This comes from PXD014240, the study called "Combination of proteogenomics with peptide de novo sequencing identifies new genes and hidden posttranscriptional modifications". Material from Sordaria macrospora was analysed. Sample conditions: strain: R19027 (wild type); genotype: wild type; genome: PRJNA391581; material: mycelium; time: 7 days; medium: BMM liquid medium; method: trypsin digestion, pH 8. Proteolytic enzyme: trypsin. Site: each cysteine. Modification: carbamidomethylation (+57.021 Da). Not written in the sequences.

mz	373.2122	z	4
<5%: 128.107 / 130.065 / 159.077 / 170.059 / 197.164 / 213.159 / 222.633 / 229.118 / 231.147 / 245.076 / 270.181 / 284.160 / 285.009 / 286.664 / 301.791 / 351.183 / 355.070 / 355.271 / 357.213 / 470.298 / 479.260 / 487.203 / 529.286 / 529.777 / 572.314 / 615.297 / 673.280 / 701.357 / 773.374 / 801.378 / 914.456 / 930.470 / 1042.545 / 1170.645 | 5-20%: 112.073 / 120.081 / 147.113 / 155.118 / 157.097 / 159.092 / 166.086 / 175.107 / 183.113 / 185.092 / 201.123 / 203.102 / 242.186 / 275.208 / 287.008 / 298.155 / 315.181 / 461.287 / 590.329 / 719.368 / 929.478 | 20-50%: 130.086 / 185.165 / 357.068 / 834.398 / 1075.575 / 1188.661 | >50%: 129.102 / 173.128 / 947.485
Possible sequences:
  TTVIKLDEEWKK (0.99)
Formula: C68H112N16O21
Monoisotopic mass: 1488.8188 Da
Intensity explained: 81%
Cleavages seen: 10 of 11
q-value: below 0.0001
Protein match: Amidase domain-containing protein (SMACR_06652, A0A8S8ZT50)
Protein positions: 305-316
Taxon: Sordaria macrospora
Ion assignments:
129.102  y1-H2O+
130.086  y1-NH3+
147.113  y1+
159.092  imm. W
173.128  TV-CO internal
175.107  a2+
183.113  TV-H2O internal
185.092  b2-H2O+
185.165  VI-CO internal
201.123  TV internal
203.102  b2+
213.159  VI internal
222.633  y3-NH3++
229.118  LD internal
231.147  y3++
242.186  IK internal
245.076  DE internal
275.208  y2+
284.160  b3-H2O+
286.664  y4-H2O++
315.181  WK internal
351.183  y5-H2O++
355.271  IKL internal
357.213  KLD internal
461.287  y3+
470.298  IKLD internal
487.203  LDEE internal
529.286  y8-H2O++
529.777  y8-NH3++
572.314  y4-H2O+
590.329  y4+
701.357  y5-H2O+
719.368  y5+
834.398  y6+
929.478  y7-H2O+
947.485  y7+
1075.575  y8+
1170.645  y9-H2O+
1188.661  y9+